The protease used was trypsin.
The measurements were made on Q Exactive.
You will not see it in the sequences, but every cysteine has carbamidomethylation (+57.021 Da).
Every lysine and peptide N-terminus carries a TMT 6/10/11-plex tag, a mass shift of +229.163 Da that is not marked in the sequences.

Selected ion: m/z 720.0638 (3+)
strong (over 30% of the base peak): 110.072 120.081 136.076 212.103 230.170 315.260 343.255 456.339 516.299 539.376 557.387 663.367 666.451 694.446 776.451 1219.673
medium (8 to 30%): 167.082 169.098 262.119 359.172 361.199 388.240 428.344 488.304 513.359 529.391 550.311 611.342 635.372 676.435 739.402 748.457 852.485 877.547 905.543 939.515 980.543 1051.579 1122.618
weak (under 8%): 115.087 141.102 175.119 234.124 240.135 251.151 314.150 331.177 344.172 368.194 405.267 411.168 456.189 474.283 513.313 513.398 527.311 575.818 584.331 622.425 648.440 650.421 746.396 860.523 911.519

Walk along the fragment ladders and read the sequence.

Precursor neutral mass is 2157.170 Da (m/z 720.0638, charge state 3+).

Beginning at water plus a proton (19.018), read the y ions from the C-terminus:
y1 175.119: +156.101 = R
y2 361.199: +186.080 = W
y3 474.283: +113.084 = L/I
y4 611.342: +137.059 = H
y5 739.402: +128.060 = Q
y6 852.485: +113.083 = L/I
y7 980.543: +128.058 = Q
y8 1051.579: +71.036 = A
y9 1122.618: +71.039 = A
y10 1219.673: +97.055 = P
From: last y ion; to: whole peptide (MH+); difference: 938.50 = an unread stretch

b-ion series, N-terminus onward, starting at 1.007 (a proton):
b2 388.240: +387.233 = a gap that may be A + S, or G + T, after taking off the terminal +229.16 (this step gives no order)
b3 516.299: +128.059 = Q
b4 663.367: +147.068 = F
b5 776.451: +113.084 = L/I
b6 939.515: +163.064 = Y

Partial sequence: {387.233}QFLYPAAQLQHLWR. I and L are not distinguished.

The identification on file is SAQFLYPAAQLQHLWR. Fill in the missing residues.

387.233: (tmt)-SA, 387.232 by calculation
The whole peptide comes to 2157.169 Da, against 2157.170 measured.

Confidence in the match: secure
Identified fragments: y1 +R 175.119; y2 +W 361.199; y3 +L 474.283; y4 +H 611.342; y5 +Q 739.402; y6 +L 852.485; y7 +Q 980.543; y8 +A 1051.579; y9 +A 1122.618; y10 +P 1219.673; b2 +SA 388.240; b3 +Q 516.299; b4 +F 663.367; b5 +L 776.451; b6 +Y 939.515; y2-NH3 344.172; a3 488.304; a4 635.372; a5 748.457; a6 911.519; int(PAA) 240.135; int(PAAQ) 368.194; Imm-H 110.072; Imm-F 120.081; Imm-Y 136.076; whole tag 230.170